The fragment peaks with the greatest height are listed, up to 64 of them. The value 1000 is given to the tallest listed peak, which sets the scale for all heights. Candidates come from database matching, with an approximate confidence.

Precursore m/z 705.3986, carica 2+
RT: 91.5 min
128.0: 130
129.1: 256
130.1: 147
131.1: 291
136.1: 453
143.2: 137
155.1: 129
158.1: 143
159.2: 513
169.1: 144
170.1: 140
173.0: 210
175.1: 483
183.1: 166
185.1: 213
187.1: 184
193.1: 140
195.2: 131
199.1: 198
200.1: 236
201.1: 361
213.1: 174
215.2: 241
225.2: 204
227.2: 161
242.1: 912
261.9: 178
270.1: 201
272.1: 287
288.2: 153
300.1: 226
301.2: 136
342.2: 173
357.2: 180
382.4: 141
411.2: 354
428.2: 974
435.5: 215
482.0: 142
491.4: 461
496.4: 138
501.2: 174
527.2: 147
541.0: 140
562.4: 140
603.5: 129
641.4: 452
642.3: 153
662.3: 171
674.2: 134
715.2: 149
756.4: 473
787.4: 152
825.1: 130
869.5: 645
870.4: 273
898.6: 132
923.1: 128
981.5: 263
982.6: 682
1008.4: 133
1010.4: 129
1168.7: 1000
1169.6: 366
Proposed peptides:
1. IQWILDNVPGVR [0.99]
PTMs: none; Formula: C65H104N18O17; Calculated mass: 1408.7827 Da; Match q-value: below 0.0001; Protein: Glycerol kinase (glpK, I7GG85); Location: 156-167; Protein's organism: Mycolicibacterium smegmatis; Neutral mass: 1408.783 Da; Residues whose order the peaks leave open: I1-Q2, V8-V11
Peak annotations: y1-NH3 158.1, immonium W 159.2, y1 175.1, b2-NH3 225.2, b2 242.1, b3-NH3 411.2, y4 or b3 428.2, y8^2 435.5, y5 527.2, y6 641.4, y6 M+1 642.3, y7 756.4, y8 869.5, y8 M+1 870.4, y9 982.6, y10 1168.7, y10 M+1 1169.6

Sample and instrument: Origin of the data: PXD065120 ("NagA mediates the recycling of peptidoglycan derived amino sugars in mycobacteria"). organism=Mycolicibacterium smegmatis. Protease: trypsin. Spectra from Orbitrap Fusion. Fragment m/z values are accurate only to about 0.5.